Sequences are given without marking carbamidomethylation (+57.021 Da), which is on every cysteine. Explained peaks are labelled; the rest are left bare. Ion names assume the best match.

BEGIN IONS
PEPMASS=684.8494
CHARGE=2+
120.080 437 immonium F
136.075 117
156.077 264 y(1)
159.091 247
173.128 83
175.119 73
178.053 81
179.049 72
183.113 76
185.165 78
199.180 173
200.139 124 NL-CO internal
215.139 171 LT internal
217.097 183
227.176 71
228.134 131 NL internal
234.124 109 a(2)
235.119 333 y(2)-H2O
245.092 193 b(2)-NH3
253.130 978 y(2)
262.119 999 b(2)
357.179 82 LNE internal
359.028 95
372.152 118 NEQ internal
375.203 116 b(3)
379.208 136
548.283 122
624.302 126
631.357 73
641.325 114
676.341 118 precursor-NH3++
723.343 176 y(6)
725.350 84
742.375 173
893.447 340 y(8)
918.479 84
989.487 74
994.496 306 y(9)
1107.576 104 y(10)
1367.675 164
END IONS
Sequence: FNLTGLNEQVPH
P(correct): 0.99
Next best: nothing close
Modifications: none
Elemental formula: C61H93N17O19
Monoisotopic mass: 1367.6834 Da
Precursor mass error: +0.6 ppm
Bond coverage: 6 of 11
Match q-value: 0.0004
Neutral mass: 1367.684 Da
Residues whose order the peaks leave open: F1-N2, G5-L6, N7-V10

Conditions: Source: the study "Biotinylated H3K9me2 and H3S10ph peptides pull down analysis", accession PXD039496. Biological source: Mus musculus. Recorded for this sample: strain: EGFP-SSC cell line; material: spermatogonial stem cell lysate; treatment: H3K9me2 peptide bait; time: 48 h differentiation co-culture; extract: biotin-streptavidin peptide pull-down, on-bead digest. The proteins were cleaved with trypsin. Spectra were acquired on Orbitrap Fusion Lumos. Where isotope peaks gave a fragment's charge, it was converted to its singly charged m/z.